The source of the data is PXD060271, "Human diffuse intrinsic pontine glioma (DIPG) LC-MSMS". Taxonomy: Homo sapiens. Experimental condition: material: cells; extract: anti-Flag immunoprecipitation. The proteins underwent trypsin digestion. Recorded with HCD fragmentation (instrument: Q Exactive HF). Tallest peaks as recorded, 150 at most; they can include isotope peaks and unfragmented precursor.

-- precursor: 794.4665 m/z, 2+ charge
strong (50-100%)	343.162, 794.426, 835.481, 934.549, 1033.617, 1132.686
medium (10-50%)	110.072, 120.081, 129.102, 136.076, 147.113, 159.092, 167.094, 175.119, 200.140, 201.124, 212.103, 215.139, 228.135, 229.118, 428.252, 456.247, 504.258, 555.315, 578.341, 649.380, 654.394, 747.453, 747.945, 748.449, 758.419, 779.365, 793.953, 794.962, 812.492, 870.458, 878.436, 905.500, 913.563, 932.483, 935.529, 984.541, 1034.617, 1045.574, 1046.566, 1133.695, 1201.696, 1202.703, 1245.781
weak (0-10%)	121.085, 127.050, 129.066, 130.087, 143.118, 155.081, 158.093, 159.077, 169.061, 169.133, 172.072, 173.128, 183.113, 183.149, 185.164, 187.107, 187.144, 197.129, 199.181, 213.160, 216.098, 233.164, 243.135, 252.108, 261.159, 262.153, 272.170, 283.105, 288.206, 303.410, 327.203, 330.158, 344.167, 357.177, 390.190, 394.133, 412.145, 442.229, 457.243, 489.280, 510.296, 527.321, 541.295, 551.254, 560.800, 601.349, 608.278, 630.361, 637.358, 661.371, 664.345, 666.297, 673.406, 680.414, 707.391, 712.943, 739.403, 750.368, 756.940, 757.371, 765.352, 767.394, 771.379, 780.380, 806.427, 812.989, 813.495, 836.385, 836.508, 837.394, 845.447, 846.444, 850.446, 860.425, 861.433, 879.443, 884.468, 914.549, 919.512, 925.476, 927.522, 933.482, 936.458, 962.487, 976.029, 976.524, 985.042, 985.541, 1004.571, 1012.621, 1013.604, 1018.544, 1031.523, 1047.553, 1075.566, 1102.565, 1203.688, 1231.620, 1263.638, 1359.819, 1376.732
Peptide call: DLNIVVVSVAGAFRK
Confidence in the match: 99%
Precursor mass error: +2.5 ppm
Backbone bonds with an ion: 10 of 14
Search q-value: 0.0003
Protein match: Atlastin-2 (ATL2, Q8NHH9)
Stretches of unproven order: D1-L2, G11-R14
Identified fragments:
y1	147.113
y5	578.341
y6	649.380
y7	748.449
y8	835.481
y9	934.549
y10	1033.617
y11	1132.686
y12	1245.781
y13	1359.819
y13++	680.414
b2	229.118
b3	343.162
b4	456.247
b5	555.315
y1-H2O	129.102
y1-NH3	130.087
b6-NH3	637.358
a2	201.124
a4	428.252
a5	527.321
int. AG	129.066
int. IV-CO	185.164
int. VS	187.107
int. LN-CO	200.140
int. IV	213.160
int. LN	228.135
int. NIV	327.203
imm F	120.081
imm F 13C	121.085
b3 13C	344.167
y10 13C	1034.617
y11 13C	1133.695